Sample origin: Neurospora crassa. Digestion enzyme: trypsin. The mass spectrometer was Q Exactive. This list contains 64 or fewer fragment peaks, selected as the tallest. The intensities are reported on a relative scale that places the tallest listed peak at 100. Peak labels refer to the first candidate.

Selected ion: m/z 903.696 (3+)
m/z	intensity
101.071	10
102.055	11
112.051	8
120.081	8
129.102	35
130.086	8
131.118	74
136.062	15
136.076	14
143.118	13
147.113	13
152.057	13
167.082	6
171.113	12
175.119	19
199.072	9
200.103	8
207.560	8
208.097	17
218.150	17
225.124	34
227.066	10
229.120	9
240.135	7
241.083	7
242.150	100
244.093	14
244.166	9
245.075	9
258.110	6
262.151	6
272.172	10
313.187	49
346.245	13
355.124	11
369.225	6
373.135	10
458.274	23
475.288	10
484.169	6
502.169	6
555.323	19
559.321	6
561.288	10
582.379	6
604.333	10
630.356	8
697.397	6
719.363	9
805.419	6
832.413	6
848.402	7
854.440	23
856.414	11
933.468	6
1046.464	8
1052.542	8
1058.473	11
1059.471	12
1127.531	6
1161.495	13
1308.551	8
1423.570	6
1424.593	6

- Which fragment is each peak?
  Q immonium 101.071, E immonium 102.055, F immonium 120.081, y1-H2O 129.102, y1-NH3 130.086, y1 147.113, y2 218.150, b2-NH3 225.124, b2 242.150, b3 313.187, y3 346.245, internal EDQ-H2O 355.124, internal EDQ 373.135, y4 475.288, y5 604.333, y6 719.363, y7 848.402, y9-H3PO4 1046.464, y10-H3PO4 1161.495, y11-H3PO4 1308.551

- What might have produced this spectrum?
  LQAVEDQEM(ox)QDFDS(ph)EEDEEKAK
P(correct): 99%

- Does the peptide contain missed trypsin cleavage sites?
  No cut occurred after K20, so the count is 1.